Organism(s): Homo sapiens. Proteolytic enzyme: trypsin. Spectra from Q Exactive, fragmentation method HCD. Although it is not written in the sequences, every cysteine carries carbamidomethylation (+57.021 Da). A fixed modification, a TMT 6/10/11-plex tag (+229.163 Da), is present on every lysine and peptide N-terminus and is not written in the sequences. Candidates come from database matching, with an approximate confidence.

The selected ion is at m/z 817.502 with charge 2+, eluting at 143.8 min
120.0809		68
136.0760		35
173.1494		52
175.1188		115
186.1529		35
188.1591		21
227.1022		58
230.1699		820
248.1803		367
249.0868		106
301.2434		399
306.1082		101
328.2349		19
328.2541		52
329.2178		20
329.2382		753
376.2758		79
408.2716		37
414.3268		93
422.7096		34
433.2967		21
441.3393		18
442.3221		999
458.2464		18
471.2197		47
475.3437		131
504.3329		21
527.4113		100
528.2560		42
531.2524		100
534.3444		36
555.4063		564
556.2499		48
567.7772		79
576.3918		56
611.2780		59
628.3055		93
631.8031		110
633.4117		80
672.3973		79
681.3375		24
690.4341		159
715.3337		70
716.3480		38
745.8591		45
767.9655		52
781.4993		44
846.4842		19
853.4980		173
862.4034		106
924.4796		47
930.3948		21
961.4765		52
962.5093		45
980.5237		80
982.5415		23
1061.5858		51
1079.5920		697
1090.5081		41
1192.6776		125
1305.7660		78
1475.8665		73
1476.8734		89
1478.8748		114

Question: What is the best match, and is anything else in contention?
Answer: VLLPEYGGTKV
Est. probability: 99%

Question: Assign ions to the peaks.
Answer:
ion	m/z
y2	475.34
y3	576.39
y4	633.41
y5	690.43
y6	853.50
y7	982.54
y8	1079.59
y9	1192.68
y10	1305.77
b1	329.24
b2	442.32
b3	555.41
b5	781.50
y8-H2O	1061.59
a1	301.24
a2	414.33
a3	527.41
internal PE	227.10
Imm-Y	136.08
whole tag	230.17

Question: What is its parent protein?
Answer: 10 kDa heat shock protein, mitochondrial (HSPE1, P61604), residues 71 to 81.

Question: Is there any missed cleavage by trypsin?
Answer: n = 1; after K10.

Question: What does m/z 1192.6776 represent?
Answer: The peak at m/z 1192.6776 belongs to y9, i.e. the last 9 residues (LPEYGGTKV), charge 1+.

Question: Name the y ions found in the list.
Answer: y2, y3, y4, y5, y6, y7, y8, y9 and y10.